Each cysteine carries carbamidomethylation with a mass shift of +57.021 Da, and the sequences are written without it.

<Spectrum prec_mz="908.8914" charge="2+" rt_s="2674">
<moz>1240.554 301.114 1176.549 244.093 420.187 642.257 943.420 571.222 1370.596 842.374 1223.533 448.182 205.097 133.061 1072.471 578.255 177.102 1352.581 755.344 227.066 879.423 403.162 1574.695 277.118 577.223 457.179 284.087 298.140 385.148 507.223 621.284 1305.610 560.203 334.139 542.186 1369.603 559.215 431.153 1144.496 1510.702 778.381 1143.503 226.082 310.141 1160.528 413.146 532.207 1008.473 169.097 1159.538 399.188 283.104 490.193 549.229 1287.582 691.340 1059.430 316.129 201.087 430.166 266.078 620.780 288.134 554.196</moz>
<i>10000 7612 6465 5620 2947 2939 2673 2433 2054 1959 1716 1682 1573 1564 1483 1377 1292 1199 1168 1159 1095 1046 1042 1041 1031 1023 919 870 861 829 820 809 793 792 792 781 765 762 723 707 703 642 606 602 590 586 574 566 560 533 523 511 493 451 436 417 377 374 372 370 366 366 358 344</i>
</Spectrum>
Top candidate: DQGFEPAETSLANM[Oxidation]M[Dioxidation]K
Posterior probability: 90%
Modified residues: oxidation on M14 and dioxidation on M15
Molecular formula: C74H117N19O30S2
Precursor error: +1.5 ppm
Bond coverage: 13 of 15
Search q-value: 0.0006
Protein: Phosphatidate phosphatase APP1 catalytic domain-containing protein (SMACR_08329, A0A8S8ZKM2)
Residues: 22-37
Organism: Sordaria macrospora
Neutral mass: 1815.768 Da
Stretches of unproven order: D1-Q2, M15-K16
What each peak is:
m/z 310.14: y2
m/z 457.18: y3
m/z 571.22: y4
m/z 642.26: y5
m/z 755.34: y6
m/z 842.37: y7
m/z 943.42: y8
m/z 1072.47: y9
m/z 1143.50: y10
m/z 1240.55: y11
m/z 620.78: y11++
m/z 1369.60: y12
m/z 244.09: b2
m/z 301.11: b3
m/z 448.18: b4
m/z 577.22: b5
m/z 507.22: y4-CH4SO
m/z 554.20: y4-NH3
m/z 691.34: y6-CH4SO
m/z 778.38: y7-CH4SO
m/z 879.42: y8-CH4SO
m/z 1008.47: y9-CH4SO
m/z 1176.55: y11-CH4SO
m/z 1223.53: y11-NH3
m/z 1352.58: y12-NH3
m/z 226.08: b2-H2O
m/z 227.07: b2-NH3
m/z 283.10: b3-H2O
m/z 284.09: b3-NH3
m/z 431.15: b4-NH3
m/z 559.22: b5-H2O
m/z 560.20: b5-NH3
m/z 420.19: a4
m/z 549.23: a5
m/z 169.10: internal-PA
m/z 177.10: internal-GF-CO
m/z 201.09: internal-AE
m/z 205.10: internal-GF
m/z 277.12: internal-FE
m/z 298.14: internal-EPA
m/z 316.13: internal-GFE-H2O
m/z 334.14: internal-GFE
m/z 399.19: internal-PAET
m/z 1144.50: y10 iso1

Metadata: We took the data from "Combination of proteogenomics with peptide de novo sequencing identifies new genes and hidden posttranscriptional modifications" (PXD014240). Sample source (organism): Sordaria macrospora. The sample: strain: R19027 (wild type); genotype: wild type; genome: PRJNA391581; material: mycelium; time: 7 days; medium: BMM liquid medium; method: trypsin digestion, pH 8. Peptides were generated by digestion with trypsin.